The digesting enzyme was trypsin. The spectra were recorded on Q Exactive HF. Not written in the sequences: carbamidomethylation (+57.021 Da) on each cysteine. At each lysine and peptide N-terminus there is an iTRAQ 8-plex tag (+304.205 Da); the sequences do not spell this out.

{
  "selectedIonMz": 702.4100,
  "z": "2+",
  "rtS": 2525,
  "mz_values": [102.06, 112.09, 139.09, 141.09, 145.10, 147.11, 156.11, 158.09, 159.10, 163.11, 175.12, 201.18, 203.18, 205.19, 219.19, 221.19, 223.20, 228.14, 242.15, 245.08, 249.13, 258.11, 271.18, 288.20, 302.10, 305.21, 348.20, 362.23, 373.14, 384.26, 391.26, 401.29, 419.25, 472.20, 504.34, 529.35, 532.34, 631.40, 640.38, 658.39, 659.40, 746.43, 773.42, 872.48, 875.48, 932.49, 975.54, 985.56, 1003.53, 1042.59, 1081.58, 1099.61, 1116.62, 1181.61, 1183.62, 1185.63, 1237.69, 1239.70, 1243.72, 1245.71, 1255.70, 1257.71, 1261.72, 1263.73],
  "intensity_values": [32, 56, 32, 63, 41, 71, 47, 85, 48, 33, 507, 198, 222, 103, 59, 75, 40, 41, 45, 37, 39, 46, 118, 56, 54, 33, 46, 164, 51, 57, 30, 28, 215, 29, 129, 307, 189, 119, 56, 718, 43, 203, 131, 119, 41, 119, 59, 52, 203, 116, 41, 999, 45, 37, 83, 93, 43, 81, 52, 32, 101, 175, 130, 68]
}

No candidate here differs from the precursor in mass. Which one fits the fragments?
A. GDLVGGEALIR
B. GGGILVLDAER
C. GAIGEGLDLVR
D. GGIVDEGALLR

GGIVDEGALLR, option D.

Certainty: 99%
Peak annotations:
175.12	y1
288.20	y2
401.29	y3
529.35	y5
658.39	y6
773.42	y7
872.48	y8
985.56	y9
1042.59	y10
362.23	b1
419.25	b2
532.34	b3
631.40	b4
746.43	b5
875.48	b6
932.49	b7
1003.53	b8
1116.62	b9
158.09	y1-NH3
271.18	y2-NH3
384.26	y3-NH3
640.38	y6-H2O
391.26	a2
504.34	a3
975.54	a8
242.15	internal GAL
245.08	internal DE
258.11	internal EGA
302.10	internal DEG
373.14	internal DEGA
102.06	Imm-E
112.09	Imm-R-NH3
305.21	whole tag